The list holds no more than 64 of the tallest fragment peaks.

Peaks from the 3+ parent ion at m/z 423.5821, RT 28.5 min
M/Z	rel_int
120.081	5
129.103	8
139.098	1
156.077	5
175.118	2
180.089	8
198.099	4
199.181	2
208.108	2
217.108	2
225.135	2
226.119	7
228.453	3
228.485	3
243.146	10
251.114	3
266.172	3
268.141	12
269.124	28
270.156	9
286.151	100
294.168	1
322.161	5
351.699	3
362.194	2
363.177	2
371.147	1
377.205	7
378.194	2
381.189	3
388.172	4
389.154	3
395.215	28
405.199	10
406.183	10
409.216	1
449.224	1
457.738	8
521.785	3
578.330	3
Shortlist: {"LLKPDIERER": "almost certain, 99%"}
Modifications: none; Chemical formula: C55H97N17O17; Monoisotopic mass: 1267.7248 Da; Matched intensity: 39%; Bond coverage: 6 of 9; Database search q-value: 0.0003; Stretches of unproven order: I6-E9
Peak labels:
ion	m/z
y1	175.118
a2	199.181
y2-H2O	286.151
y5 2+	351.699
y6 2+	409.216
y7-NH3 2+	449.224
y7 2+	457.738
y8 2+	521.785
y9 2+	578.330

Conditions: The sample under study is from Homo sapiens. Recorded for this sample: strain: HEK-293T; material: nuclear extract; extract: mNeonGreen-Trap immunoprecipitation. For digestion, trypsin was used. Measured on Orbitrap Exploris 480 (HCD).